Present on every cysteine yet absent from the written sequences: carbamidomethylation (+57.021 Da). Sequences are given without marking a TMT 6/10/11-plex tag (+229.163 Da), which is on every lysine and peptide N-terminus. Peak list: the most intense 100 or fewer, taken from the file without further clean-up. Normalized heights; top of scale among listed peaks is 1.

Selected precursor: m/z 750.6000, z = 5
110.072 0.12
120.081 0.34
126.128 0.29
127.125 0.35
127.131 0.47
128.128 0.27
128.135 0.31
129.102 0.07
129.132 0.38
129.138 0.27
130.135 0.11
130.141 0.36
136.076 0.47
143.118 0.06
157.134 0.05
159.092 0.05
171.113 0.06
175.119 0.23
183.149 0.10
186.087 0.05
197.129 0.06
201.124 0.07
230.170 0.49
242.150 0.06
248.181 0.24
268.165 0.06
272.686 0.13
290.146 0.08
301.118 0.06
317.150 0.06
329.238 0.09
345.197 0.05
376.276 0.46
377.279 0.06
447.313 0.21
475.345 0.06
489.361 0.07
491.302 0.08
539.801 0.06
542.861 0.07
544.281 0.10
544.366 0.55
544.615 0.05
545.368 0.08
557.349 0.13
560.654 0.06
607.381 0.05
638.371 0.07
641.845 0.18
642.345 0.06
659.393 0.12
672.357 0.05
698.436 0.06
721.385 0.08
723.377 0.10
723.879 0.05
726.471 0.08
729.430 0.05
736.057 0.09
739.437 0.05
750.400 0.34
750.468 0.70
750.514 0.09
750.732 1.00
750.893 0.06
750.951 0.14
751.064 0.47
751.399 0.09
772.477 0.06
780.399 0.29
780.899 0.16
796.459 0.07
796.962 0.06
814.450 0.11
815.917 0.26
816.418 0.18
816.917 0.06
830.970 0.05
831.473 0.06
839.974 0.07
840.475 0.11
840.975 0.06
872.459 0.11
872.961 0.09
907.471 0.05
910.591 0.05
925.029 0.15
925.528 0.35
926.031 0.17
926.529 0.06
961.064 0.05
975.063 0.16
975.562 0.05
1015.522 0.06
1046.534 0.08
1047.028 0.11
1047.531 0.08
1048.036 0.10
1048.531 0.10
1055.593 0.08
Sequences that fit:
- DKDFNFGYNALTGQYEDLVASGILDPAK: 0.99
Monoisotopic mass: 3747.9604 Da; Precursor error: +0.8 ppm; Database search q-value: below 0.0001; Protein: Chaperonin GroEL 2 (groEL2, Q5N3T6); Protein's organism: Synechococcus sp.; Stretches of unproven order: K2-N5, F6-G7, T12-Q14, Y15-I23
Fragment matches: [(120.081, "imm(F)"), (126.128, "tag reporter"), (127.125, "tag reporter"), (127.131, "tag reporter"), (128.128, "tag reporter"), (128.135, "tag reporter"), (129.132, "tag reporter"), (129.138, "tag reporter"), (130.135, "tag reporter"), (130.141, "tag reporter"), (136.076, "imm(Y)"), (230.170, "tag ion"), (272.686, "y3²⁺"), (345.197, "b1"), (376.276, "y1"), (377.279, "y1 M+1"), (447.313, "y2"), (539.801, "b5²⁺"), (544.366, "y3"), (545.368, "y3 M+1"), (641.845, "b7²⁺"), (642.345, "b7²⁺ M+1"), (659.393, "y4"), (723.377, "b8²⁺"), (723.879, "b8²⁺ M+1"), (772.477, "y5"), (780.399, "b9²⁺"), (780.899, "b9²⁺ M+1"), (815.917, "b10²⁺"), (816.418, "b10²⁺ M+1"), (816.917, "b10²⁺ M+2"), (872.459, "b11²⁺"), (872.961, "b11²⁺ M+1"), (1015.522, "b14²⁺")]

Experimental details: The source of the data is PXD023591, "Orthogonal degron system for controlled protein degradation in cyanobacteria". Sample species: Synechococcus elongatus PCC 7942 = FACHB-805. The study installs and optimizes an orthogonal degron system for inducible, controlled protein degradation in the cyanobacterium Synechococcus elongatus PCC 7942. Proteome-wide effects were assessed by TMT-labelled quantitative proteomics comparing uninduced cultures with cultures induced for 2 h and 4 h, three replicates each, all multiplexed in one run. Recorded for this sample: strain: PCC 7942; method: TMT labelling, nanoLC-MS/MS Q Exactive HF-X, HCD DDA; mixed conditions: uninduced, 2 h induced, 4 h induced degron system (3 replicates each). The peptides result from digestion with trypsin.